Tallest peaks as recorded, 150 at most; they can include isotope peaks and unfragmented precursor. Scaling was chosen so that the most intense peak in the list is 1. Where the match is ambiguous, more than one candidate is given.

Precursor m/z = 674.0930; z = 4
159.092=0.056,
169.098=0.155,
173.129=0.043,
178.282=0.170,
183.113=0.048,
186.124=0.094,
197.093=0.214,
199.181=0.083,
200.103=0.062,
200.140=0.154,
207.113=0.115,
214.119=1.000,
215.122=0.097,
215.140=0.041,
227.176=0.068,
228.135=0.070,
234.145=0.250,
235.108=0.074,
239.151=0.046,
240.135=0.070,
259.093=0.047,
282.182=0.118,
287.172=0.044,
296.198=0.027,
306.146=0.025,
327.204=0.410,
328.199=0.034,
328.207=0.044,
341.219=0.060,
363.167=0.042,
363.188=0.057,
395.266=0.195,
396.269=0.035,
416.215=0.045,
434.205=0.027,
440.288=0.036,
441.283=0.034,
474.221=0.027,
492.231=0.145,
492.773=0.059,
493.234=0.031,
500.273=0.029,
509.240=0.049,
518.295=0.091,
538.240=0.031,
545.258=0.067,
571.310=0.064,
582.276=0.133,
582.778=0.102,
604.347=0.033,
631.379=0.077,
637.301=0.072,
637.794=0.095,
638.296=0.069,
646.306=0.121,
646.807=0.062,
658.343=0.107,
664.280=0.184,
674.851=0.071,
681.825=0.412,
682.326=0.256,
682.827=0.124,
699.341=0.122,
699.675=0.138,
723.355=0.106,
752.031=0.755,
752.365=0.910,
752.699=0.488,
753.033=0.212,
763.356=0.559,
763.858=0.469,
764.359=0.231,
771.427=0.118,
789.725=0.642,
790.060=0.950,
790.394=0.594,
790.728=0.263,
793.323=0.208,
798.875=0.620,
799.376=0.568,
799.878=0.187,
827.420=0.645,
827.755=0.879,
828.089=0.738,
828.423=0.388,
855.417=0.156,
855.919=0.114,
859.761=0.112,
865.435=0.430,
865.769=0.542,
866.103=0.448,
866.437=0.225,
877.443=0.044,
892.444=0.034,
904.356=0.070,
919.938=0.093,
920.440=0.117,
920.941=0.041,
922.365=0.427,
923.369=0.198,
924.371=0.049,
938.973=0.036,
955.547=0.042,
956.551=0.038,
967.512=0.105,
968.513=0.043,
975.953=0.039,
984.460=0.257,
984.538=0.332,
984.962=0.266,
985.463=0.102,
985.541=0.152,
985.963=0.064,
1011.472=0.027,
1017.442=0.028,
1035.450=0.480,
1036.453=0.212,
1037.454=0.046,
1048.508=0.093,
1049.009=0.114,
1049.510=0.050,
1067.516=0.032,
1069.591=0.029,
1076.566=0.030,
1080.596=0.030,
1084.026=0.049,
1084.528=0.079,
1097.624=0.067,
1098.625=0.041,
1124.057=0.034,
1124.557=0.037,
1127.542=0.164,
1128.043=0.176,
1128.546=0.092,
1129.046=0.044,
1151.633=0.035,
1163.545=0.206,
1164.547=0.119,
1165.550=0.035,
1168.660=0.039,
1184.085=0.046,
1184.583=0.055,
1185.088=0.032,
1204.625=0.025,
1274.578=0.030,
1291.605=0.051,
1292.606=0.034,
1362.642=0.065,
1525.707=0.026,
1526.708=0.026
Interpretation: VNLLSAKEEIAYAQKIEEGDEESK
Assignment confidence: 99%
Modifications: none
Mass error: -0.5 ppm
Matched intensity: 91%
Backbone bonds with an ion: 21 of 23
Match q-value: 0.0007
Measured neutral mass: 2692.343 Da
Stretches of unproven order: G19-D20, S23-K24
Fragment matches: 186.124 (a2); 197.093 (b2-NH3); 199.181 (LL-CO internal); 200.103 (AQ internal); 200.140 (AK internal); 207.113 (AY-CO internal); 214.119 (b2); 215.122 (b2 isotope); 227.176 (LL internal); 228.135 (NL internal); 234.145 (y2); 235.108 (AY internal); 259.093 (EE internal); 287.172 (SAK internal); 306.146 (AYA internal); 327.204 (b3); 328.199 (AQK internal); 328.207 (b3 isotope); 341.219 (NLL internal); 363.167 (YAQ internal); 363.188 (y3); 416.215 (SAKE internal); 434.205 (AYAQ internal); 440.288 (b4); 441.283 (AQKI internal); 474.221 (y4-H2O); 492.231 (y4); 492.773 (b9++); 493.234 (y4 isotope); 500.273 (KEEI internal); 509.240 (y13+++); 582.276 (y10++); 582.778 (y10++ isotope); 637.301 (y11-H2O++); 637.794 (y11-NH3++); 638.296 (y11-NH3++ isotope); 646.306 (y11++); 646.807 (y11++ isotope); 664.280 (y6); 681.825 (y12++); 682.326 (y12++ isotope); 682.827 (y12++ 2nd isotope); 699.341 (y18+++); 699.675 (y18+++ isotope); 752.031 (y20+++); 752.365 (y20+++ isotope); 752.699 (y20+++ 2nd isotope); 753.033 (y20+++ 3rd isotope); 763.356 (y13++); 763.858 (y13++ isotope); 764.359 (y13++ 2nd isotope); 789.725 (y21+++); 790.060 (y21+++ isotope); 790.394 (y21+++ 2nd isotope); 790.728 (y21+++ 3rd isotope); 793.323 (y7); 798.875 (y14++); 799.376 (y14++ isotope); 799.878 (y14++ 2nd isotope); 827.420 (y22+++); 827.755 (y22+++ isotope); 828.089 (y22+++ 2nd isotope); 828.423 (y22+++ 3rd isotope); 855.417 (y15++); 855.919 (y15++ isotope); 865.435 (y23+++); 865.769 (y23+++ isotope); 866.103 (y23+++ 2nd isotope); 866.437 (y23+++ 3rd isotope); 904.356 (y8-H2O); 919.938 (y16++); 920.440 (y16++ isotope); 920.941 (y16++ 2nd isotope); 922.365 (y8); 923.369 (y8 isotope); 924.371 (y8 2nd isotope); 967.512 (b9-NH3); 968.513 (b9-NH3 isotope); 975.953 (y17-NH3++); 984.460 (y17++); 984.538 (b9); 984.962 (y17++ isotope); 985.463 (y17++ 2nd isotope); 985.541 (b9 isotope); 985.963 (y17++ 3rd isotope); 1017.442 (y9-H2O); 1035.450 (y9); 1036.453 (y9 isotope); 1037.454 (y9 2nd isotope); 1048.508 (y18++); 1049.009 (y18++ isotope); 1049.510 (y18++ 2nd isotope); 1080.596 (b10-NH3); 1084.026 (y19++); 1084.528 (y19++ isotope); 1097.624 (b10); 1098.625 (b10 isotope); 1127.542 (y20++); 1128.043 (y20++ isotope); 1128.546 (y20++ 2nd isotope); 1129.046 (y20++ 3rd isotope); 1151.633 (b11-NH3); 1163.545 (y10); 1164.547 (y10 isotope); 1165.550 (y10 2nd isotope); 1168.660 (b11); 1184.085 (y21++); 1184.583 (y21++ isotope); 1185.088 (y21++ 2nd isotope); 1274.578 (y11-NH3); 1291.605 (y11); 1292.606 (y11 isotope); 1362.642 (y12); 1525.707 (y13); 1526.708 (y13 isotope)

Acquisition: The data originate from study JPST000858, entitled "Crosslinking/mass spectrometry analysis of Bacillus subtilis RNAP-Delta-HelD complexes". The sample: organism: Bacillus subtilis; material: purified RNA polymerase complex; genotype: RNAP from helD and rpoE (delta) deletion strain; treatment: HelD added; extract: SEC-enriched crosslinked peptides; fraction: SEC fraction 6. Proteins were proteolysed with trypsin. The instrument in this experiment was Orbitrap Fusion Lumos.